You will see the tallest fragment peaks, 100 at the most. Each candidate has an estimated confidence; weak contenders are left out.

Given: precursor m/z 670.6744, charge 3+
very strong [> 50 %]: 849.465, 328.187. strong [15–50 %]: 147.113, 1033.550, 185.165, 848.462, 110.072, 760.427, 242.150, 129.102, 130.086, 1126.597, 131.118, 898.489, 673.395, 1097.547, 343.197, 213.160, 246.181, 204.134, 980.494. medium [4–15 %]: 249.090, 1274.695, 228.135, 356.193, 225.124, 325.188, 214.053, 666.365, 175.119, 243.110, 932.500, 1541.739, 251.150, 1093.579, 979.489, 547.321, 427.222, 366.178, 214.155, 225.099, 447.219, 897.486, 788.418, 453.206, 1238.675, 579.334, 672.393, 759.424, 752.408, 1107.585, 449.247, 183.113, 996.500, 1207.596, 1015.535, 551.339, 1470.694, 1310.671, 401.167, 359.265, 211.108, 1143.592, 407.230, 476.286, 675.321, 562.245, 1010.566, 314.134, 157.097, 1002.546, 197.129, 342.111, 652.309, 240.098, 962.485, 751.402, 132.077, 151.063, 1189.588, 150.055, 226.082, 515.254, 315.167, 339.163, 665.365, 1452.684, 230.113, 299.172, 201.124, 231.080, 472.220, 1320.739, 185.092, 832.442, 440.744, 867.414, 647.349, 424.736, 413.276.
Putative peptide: INQIAC(cam)GGGHTLLLDNEGK
Confidence in the match: 0.99
Modifications: carbamidomethylation on C6 | Mass error: +0.7 ppm | Bond coverage: 11 of 18 | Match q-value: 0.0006 | Measured neutral mass: 2009.001 Da
What each peak is: y1 (147.113); y2 (204.134); y4 (447.219); y5 (562.245); y7 (788.418); y9 (1002.546); y13 (1310.671); y14 (1470.694); y15 (1541.739); b2 (228.135); b3 (356.193); y1-H2O (129.102); y1-NH3 (130.086); y3-H2O (315.167); y14-H2O (1452.684); b2-NH3 (211.108); b3-NH3 (339.163); imm. H (110.072)

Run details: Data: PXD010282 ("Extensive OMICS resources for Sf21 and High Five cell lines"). Species listed for the study: Spodoptera frugiperda and Trichoplusia ni. Peptides were generated by digestion with trypsin. Peaks come from MaxQuant's processed lists, in which most multiply charged fragments are given as 1+.